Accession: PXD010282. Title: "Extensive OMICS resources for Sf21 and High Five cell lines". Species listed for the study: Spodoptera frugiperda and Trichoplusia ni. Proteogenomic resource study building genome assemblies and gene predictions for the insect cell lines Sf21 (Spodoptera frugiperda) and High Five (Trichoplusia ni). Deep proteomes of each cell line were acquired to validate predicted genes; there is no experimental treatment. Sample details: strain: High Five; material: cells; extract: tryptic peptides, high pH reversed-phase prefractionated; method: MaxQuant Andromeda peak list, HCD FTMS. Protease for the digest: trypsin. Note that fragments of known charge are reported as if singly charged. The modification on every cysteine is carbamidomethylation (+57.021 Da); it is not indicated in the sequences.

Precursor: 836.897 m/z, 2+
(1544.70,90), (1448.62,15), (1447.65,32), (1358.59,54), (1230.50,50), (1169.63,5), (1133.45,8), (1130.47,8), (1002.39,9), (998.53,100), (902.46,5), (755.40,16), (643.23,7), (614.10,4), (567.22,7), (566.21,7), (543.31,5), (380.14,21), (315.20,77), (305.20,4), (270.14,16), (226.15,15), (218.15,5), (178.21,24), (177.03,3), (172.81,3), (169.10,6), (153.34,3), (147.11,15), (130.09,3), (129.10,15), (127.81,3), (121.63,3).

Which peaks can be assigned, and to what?
147.11 [y1], 218.15 [y2], 315.20 [y3], 543.31 [y5], 755.40 [y7], 902.46 [y8], 1447.65 [y13], 1544.70 [y14], 226.15 [b2], 1130.47 [b10], 1358.59 [b12], 129.10 [y1-H2O], 130.09 [y1-NH3], 305.20 [b3-H2O], 169.10 [internal PA]

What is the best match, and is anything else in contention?
KPPSMDDFPDLDPAK
Probability: 99%

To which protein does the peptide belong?
Protein CASC3 (LOC113494111, A0A7E5VIH8, Trichoplusia ni), residues 198 to 212.

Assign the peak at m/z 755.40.
m/z 755.40, ion y7, the last 7 residues (PDLDPAK), charge 1+.